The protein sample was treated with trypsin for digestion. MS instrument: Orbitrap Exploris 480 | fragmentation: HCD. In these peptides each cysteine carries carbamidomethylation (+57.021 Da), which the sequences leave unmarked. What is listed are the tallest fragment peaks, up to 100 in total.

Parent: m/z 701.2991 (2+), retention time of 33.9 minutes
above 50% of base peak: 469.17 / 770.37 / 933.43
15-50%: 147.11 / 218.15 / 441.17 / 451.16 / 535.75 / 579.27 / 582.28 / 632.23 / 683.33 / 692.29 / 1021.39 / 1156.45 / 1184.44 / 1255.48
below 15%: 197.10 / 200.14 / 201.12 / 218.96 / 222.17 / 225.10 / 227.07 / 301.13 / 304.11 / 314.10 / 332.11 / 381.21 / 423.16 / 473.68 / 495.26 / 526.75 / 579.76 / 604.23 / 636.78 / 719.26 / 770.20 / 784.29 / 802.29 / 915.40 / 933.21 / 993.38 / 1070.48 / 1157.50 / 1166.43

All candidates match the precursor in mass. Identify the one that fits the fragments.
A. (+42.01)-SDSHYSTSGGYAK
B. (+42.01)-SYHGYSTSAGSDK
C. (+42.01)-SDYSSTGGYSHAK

A: (+42.01)-SDSHYSTSGGYAK. Matched b and y ion counts: 20 for A, 4 for B and 7 for C.

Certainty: 99%
Peak identities: y(1) = 147.11; internal SH-CO = 197.10; y(2)-H2O = 200.14; y(2)-NH3 = 201.12; y(2) = 218.15; internal SH = 225.10; b(2)-H2O = 227.07; internal HY = 301.13; a(3) = 304.11; b(3)-H2O = 314.10; b(3) = 332.11; y(3) = 381.21; a(4) = 441.17; b(4)-H2O = 451.16; b(4) = 469.17; b(9)-H2O(2+) = 473.68; y(5) = 495.26; y(10)-H2O(2+) = 526.75; y(10)(2+) = 535.75; y(11)(2+) = 579.27; y(6) = 582.28; b(5) = 632.23; y(12)(2+) = 636.78; y(7) = 683.33; p-H2O(2+) = 692.29; b(6) = 719.26; y(8) = 770.37; b(7)-H2O = 802.29; y(9) = 933.43; b(10) = 1021.39; y(10) = 1070.48; a(11) = 1156.45; y(11) = 1157.50; b(11)-H2O = 1166.43; b(11) = 1184.44; b(12) = 1255.48